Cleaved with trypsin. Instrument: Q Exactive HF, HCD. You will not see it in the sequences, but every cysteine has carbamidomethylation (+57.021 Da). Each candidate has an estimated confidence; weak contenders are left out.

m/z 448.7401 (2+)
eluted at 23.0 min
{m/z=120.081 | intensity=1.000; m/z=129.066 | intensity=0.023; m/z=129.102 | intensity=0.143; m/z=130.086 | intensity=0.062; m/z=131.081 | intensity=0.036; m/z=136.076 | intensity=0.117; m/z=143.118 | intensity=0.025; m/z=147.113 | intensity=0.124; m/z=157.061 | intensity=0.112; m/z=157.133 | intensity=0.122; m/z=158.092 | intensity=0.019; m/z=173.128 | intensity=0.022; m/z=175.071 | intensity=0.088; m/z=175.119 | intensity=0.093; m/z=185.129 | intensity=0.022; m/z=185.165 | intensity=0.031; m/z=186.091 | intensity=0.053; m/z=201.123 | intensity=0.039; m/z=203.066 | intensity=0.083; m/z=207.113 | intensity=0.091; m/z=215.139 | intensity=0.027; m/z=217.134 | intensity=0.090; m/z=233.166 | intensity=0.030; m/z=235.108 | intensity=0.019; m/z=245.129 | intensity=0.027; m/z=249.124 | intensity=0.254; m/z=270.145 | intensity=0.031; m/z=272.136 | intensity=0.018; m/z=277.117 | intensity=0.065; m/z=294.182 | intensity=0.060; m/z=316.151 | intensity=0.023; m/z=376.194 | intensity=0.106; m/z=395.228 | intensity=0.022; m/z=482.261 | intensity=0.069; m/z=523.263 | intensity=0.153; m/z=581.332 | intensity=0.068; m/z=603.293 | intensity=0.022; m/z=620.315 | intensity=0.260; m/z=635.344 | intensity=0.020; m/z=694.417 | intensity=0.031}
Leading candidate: SDIVSTFK, probability 99%
Mods: none; Formula: C40H65N9O14; Matched intensity: 55%; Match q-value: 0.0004; Residues the ladder does not order: S1-D2
Identified fragments:
{m/z=120.081 | intensity=1.000 | assignment=imm(F); m/z=129.066 | intensity=0.023 | assignment=unassigned; m/z=129.102 | intensity=0.143 | assignment=y1-18; m/z=130.086 | intensity=0.062 | assignment=y1-17; m/z=131.081 | intensity=0.036 | assignment=unassigned; m/z=136.076 | intensity=0.117 | assignment=unassigned; m/z=143.118 | intensity=0.025 | assignment=unassigned; m/z=147.113 | intensity=0.124 | assignment=y1; m/z=157.061 | intensity=0.112 | assignment=unassigned; m/z=157.133 | intensity=0.122 | assignment=unassigned; m/z=158.092 | intensity=0.019 | assignment=unassigned; m/z=173.128 | intensity=0.022 | assignment=unassigned; m/z=175.071 | intensity=0.088 | assignment=a2; m/z=175.119 | intensity=0.093 | assignment=unassigned; m/z=185.129 | intensity=0.022 | assignment=unassigned; m/z=185.165 | intensity=0.031 | assignment=unassigned; m/z=186.091 | intensity=0.053 | assignment=unassigned; m/z=201.123 | intensity=0.039 | assignment=unassigned; m/z=203.066 | intensity=0.083 | assignment=b2; m/z=207.113 | intensity=0.091 | assignment=unassigned; m/z=215.139 | intensity=0.027 | assignment=unassigned; m/z=217.134 | intensity=0.090 | assignment=unassigned; m/z=233.166 | intensity=0.030 | assignment=unassigned; m/z=235.108 | intensity=0.019 | assignment=unassigned; m/z=245.129 | intensity=0.027 | assignment=unassigned; m/z=249.124 | intensity=0.254 | assignment=internal TF; m/z=270.145 | intensity=0.031 | assignment=unassigned; m/z=272.136 | intensity=0.018 | assignment=unassigned; m/z=277.117 | intensity=0.065 | assignment=unassigned; m/z=294.182 | intensity=0.060 | assignment=y2; m/z=316.151 | intensity=0.023 | assignment=b3; m/z=376.194 | intensity=0.106 | assignment=unassigned; m/z=395.228 | intensity=0.022 | assignment=y3; m/z=482.261 | intensity=0.069 | assignment=y4; m/z=523.263 | intensity=0.153 | assignment=unassigned; m/z=581.332 | intensity=0.068 | assignment=y5; m/z=603.293 | intensity=0.022 | assignment=b6; m/z=620.315 | intensity=0.260 | assignment=unassigned; m/z=635.344 | intensity=0.020 | assignment=unassigned; m/z=694.417 | intensity=0.031 | assignment=y6}